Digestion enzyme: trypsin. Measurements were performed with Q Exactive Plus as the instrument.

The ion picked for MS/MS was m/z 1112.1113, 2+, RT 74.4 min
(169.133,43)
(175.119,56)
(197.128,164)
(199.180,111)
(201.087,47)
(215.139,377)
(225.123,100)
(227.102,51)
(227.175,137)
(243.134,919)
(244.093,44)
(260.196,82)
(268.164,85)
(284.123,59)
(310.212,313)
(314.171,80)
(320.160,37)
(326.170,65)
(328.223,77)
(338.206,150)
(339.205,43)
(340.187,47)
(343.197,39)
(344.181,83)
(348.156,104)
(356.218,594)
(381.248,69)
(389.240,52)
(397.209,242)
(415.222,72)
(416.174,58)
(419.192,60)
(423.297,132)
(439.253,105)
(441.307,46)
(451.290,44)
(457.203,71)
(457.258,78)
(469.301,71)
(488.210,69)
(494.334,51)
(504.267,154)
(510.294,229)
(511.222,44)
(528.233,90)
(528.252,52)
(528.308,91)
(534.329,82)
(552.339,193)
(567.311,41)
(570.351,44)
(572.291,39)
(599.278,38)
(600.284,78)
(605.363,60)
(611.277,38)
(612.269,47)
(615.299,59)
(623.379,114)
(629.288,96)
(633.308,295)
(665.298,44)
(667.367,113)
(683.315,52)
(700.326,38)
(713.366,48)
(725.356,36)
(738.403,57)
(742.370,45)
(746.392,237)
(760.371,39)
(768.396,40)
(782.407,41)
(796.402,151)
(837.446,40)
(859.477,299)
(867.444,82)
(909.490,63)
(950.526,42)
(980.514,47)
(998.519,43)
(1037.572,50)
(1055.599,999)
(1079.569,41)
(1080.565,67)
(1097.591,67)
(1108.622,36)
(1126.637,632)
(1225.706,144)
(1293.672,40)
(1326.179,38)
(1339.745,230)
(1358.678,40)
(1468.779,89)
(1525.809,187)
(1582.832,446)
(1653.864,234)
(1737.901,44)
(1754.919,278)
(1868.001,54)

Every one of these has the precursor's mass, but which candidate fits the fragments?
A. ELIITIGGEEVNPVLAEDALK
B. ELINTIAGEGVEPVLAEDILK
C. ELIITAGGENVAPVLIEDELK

Option C: ELIITAGGENVAPVLIEDELK. Matched b and y ions by option: 8 for A, 9 for B and 22 for C.

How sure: confident
Interpreted peaks: 169.133 -> PV-CO internal, 197.128 -> PV internal, 199.180 -> LI-CO internal, 215.139 -> a2, 225.123 -> b2-H2O, 227.175 -> LI internal, 243.134 -> b2, 244.093 -> EN internal, 260.196 -> y2, 268.164 -> VAP internal, 310.212 -> PVL internal, 328.223 -> a3, 338.206 -> b3-H2O, 343.197 -> ITAG internal, 356.218 -> b3, 381.248 -> APVL internal, 389.240 -> y3, 423.297 -> PVLI internal, 441.307 -> a4, 451.290 -> b4-H2O, 469.301 -> b4, 504.267 -> y4, 552.339 -> b5-H2O, 570.351 -> b5, 615.299 -> y5-H2O, 623.379 -> b6-H2O, 633.308 -> y5, 667.367 -> PVLIED internal, 746.392 -> y6, 859.477 -> y7, 980.514 -> b10-H2O, 998.519 -> b10, 1055.599 -> y9, 1079.569 -> b11-H2O, 1080.565 -> b11-NH3, 1097.591 -> b11, 1108.622 -> y10-H2O, 1126.637 -> y10, 1225.706 -> y11, 1339.745 -> y12, 1468.779 -> y13, 1525.809 -> y14, 1582.832 -> y15, 1653.864 -> y16, 1737.901 -> y17-NH3, 1754.919 -> y17, 1868.001 -> y18